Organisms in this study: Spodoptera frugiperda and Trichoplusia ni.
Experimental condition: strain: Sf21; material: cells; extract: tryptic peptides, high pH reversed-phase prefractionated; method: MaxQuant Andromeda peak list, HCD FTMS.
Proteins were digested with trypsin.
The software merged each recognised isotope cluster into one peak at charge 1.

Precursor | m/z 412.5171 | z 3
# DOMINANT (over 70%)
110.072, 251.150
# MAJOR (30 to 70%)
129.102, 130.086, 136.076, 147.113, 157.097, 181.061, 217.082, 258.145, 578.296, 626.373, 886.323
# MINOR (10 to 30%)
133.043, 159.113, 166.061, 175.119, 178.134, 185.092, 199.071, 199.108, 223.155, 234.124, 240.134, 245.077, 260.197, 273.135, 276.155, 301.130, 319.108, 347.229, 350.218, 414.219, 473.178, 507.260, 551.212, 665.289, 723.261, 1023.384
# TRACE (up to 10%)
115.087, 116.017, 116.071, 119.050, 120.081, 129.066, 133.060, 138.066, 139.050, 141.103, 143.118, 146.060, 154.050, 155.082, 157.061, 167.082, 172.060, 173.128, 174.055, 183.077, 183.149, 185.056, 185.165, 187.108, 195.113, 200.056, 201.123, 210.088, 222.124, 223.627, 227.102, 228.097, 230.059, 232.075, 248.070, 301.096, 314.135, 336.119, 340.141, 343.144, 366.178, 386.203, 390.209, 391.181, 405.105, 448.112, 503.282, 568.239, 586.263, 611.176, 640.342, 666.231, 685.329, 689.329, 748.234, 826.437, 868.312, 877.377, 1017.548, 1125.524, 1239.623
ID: VLHYGDC(cam)DEK 99%
Elemental formula: C52H78N14O19S
Precursor error: +0.5 ppm
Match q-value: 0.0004
Neutral mass: 1234.529 Da
Order not fixed by the main ion series: V1-L2, G5-D6
Matched peaks: imm(H) (110.072), y1-H2O (129.102), y1-NH3 (130.086), imm(C(cam)) (133.043), imm(Y) (136.076), y1 (147.113), a2 (185.165), y2-H2O (258.145), y2 (276.155), int YGD (336.119), b3 (350.218), y3 (391.181), int C(cam)DE (405.105), int GDC(cam)D (448.112), int HYGD (473.178), y4 (551.212), b6 (685.329), y6 (723.261), y7-H2O (868.312), y7 (886.323), y8 (1023.384)